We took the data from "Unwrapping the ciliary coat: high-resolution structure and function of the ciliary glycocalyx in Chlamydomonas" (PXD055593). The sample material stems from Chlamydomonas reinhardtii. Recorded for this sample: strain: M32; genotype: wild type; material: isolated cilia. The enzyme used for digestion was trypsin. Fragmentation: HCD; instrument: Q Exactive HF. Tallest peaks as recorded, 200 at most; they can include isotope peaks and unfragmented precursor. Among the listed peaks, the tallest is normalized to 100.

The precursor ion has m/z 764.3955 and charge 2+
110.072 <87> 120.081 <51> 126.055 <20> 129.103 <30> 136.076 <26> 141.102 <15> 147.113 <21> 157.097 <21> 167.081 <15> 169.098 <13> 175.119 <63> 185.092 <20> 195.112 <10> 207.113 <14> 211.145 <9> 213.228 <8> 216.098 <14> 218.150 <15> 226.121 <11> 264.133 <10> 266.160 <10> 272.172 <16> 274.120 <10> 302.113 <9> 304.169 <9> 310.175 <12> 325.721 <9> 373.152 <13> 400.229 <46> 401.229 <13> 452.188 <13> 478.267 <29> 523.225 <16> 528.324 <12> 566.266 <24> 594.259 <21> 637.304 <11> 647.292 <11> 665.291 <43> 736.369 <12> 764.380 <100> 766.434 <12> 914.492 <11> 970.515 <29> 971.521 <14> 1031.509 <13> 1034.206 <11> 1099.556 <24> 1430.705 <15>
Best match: PPSFEGFTHKPQR [very strong]
Modifications: none | Elemental formula: C70H102N20O19 | Calculated mass: 1526.7630 Da | Mass error: +8.8 ppm | Bonds covered: 8 of 12 | Precursor neutral mass: 1526.776 Da
Peak assignments: {"110.072": "immonium H", "120.081": "immonium F", "175.119": "y1+", "195.112": "b2+", "264.133": "b3-H2O+", "400.229": "y3+", "401.229": "y3+ M+1", "528.324": "y4+", "665.291": "internal PSFEGF", "766.434": "y6+", "970.515": "y8+", "971.521": "y8+ M+1", "1099.556": "y9+", "1430.705": "y12+"}